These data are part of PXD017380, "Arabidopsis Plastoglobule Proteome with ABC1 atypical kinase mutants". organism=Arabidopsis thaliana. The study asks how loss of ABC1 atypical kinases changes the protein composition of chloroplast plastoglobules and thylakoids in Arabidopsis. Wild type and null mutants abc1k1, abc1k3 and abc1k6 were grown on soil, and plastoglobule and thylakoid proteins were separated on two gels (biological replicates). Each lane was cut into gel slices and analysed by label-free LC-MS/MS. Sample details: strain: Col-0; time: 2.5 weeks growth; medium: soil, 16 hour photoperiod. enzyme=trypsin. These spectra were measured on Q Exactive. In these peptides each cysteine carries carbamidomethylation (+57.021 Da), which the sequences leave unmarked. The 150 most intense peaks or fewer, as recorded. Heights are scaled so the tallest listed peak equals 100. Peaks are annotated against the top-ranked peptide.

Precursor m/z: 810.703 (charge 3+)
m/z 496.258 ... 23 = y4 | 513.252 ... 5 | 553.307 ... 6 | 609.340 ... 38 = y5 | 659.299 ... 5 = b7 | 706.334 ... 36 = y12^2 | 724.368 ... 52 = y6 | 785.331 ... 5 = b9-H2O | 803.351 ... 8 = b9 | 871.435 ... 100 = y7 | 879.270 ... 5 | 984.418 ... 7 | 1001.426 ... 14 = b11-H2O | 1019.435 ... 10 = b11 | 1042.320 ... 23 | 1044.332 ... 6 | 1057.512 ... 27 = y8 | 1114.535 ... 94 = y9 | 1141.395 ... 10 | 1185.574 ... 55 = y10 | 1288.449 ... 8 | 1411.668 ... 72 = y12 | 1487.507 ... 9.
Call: DLSASGQGSSEPEAGWFDLFSSR
Confidence: probable
Modified residues: none
Elemental formula: C105H152N28O39
Share of listed intensity explained: 87%
Neutral mass: 2429.087 Da